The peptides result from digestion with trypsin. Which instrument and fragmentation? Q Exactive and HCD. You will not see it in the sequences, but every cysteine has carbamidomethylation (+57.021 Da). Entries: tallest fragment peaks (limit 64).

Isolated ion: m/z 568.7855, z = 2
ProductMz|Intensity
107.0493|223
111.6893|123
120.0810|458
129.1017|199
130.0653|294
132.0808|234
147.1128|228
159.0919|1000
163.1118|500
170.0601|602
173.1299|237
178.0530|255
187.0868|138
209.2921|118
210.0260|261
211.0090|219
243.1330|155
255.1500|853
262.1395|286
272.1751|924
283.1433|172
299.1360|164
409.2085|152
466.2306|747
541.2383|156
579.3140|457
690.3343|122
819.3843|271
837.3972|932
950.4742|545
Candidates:
1. WLEEIGFDK (0.99)
Theoretical neutral mass: 1135.5550 Da
Precursor error: +1.3 ppm
Intensity explained: 58%
Precursor neutral mass: 1135.556 Da
Fragment assignments: 120.0810 = immonium F | 129.1017 = y(1)-H2O | 147.1128 = y(1) | 159.0919 = immonium W | 243.1330 = internal-LE | 262.1395 = y(2) | 272.1751 = a(2) | 409.2085 = y(3) | 466.2306 = y(4) | 579.3140 = y(5) | 819.3843 = y(7)-H2O | 837.3972 = y(7) | 950.4742 = y(8)